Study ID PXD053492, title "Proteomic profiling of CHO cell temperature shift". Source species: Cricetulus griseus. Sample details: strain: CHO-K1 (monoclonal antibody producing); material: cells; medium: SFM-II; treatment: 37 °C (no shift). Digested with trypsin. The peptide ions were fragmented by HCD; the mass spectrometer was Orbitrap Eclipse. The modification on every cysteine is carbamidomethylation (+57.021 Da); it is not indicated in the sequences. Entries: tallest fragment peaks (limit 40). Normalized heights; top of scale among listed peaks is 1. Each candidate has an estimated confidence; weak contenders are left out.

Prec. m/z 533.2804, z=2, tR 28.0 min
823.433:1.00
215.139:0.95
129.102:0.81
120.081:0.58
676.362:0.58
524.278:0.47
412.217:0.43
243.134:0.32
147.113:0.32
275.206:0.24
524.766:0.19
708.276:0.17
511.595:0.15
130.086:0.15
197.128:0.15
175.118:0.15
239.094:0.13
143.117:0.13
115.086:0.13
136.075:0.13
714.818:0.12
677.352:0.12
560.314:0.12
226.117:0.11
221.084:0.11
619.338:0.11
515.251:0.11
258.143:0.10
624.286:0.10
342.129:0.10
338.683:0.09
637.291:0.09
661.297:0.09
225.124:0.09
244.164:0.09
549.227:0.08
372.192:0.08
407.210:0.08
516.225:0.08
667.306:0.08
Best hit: EIFGGTADKK
Est. probability: 99%
Modified residues: none
Elemental formula: C47H76N12O16
Matched intensity: 70%
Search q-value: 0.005
Order not fixed by the main ion series: E1-I2, G5-D8
Matched peaks: 120.08 is F immonium, 129.10 is y1-H2O, 130.09 is y1-NH3, 147.11 is y1, 215.14 is a2, 225.12 is b2-H2O, 243.13 is b2, 275.21 is y2, 338.68 is y7++, 372.19 is b3-H2O, 412.22 is y8++, 524.28 is precursor-H2O++, 524.77 is precursor-NH3++, 619.34 is y6, 676.36 is y7, 823.43 is y8